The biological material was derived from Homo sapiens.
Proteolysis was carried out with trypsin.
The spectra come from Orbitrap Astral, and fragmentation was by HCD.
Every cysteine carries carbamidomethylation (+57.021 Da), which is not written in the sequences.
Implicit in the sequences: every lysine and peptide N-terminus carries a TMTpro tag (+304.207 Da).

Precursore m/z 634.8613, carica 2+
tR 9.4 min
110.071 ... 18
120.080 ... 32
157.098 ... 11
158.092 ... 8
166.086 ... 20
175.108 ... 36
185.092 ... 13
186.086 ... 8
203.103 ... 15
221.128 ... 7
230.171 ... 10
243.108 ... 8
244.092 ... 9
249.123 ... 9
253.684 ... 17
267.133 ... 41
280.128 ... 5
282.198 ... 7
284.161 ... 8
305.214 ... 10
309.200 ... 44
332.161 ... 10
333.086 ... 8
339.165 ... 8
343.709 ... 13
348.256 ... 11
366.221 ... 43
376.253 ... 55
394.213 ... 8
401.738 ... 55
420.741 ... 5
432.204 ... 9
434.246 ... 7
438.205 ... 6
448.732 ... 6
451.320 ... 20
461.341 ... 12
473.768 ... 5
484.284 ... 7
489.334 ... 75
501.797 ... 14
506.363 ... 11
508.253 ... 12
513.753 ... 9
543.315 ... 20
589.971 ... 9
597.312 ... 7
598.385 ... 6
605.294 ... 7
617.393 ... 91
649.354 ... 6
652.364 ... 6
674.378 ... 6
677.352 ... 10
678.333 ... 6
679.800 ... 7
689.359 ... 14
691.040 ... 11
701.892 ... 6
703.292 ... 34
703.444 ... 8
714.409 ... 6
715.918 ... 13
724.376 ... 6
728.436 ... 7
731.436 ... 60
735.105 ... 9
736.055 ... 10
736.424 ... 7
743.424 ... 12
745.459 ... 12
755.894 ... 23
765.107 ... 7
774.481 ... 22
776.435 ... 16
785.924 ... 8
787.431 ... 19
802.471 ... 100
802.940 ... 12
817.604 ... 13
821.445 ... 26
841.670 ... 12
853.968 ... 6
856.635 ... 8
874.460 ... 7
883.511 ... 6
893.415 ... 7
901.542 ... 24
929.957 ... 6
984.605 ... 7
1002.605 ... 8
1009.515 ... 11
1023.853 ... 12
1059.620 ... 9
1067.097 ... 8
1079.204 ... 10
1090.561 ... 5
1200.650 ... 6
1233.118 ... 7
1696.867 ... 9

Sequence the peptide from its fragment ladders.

A neutral mass of 1267.708 Da follows from the precursor at m/z 634.8613 with charge 2+.

b series, reading in from the N-terminus, initial value a proton (1.007):
b1 376.253: +375.246 = A with the terminal +304.21
b2 489.334: +113.081 = L/I
b3 617.393: +128.059 = Q
b4 731.436: +114.043 = N
b5 802.471: +71.035 = A
b6 901.542: +99.071 = V
Gap between the last b ion and the whole peptide (MH+, less water): 349.16 = unidentified residues

Partial sequence: ALQNAV[349.16]. Leu and Ile weigh the same, so both are written L.

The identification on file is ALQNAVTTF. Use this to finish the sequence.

349.16: TTF, 349.164 by calculation
The peptide's calculated mass is 1267.710 Da.

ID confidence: 0.99
Annotated peaks: 166.086 is y1 +F | 267.133 is y2 +T | 376.253 is b1 +A | 489.334 is b2 +L | 617.393 is b3 +Q | 731.436 is b4 +N | 802.471 is b5 +A | 901.542 is b6 +V | 249.123 is y2-H2O | 714.409 is b4-NH3 | 348.256 is a1 | 461.341 is a2 | 703.444 is a4 | 774.481 is a5 | 120.080 is F immonium | 305.214 is cleaved tag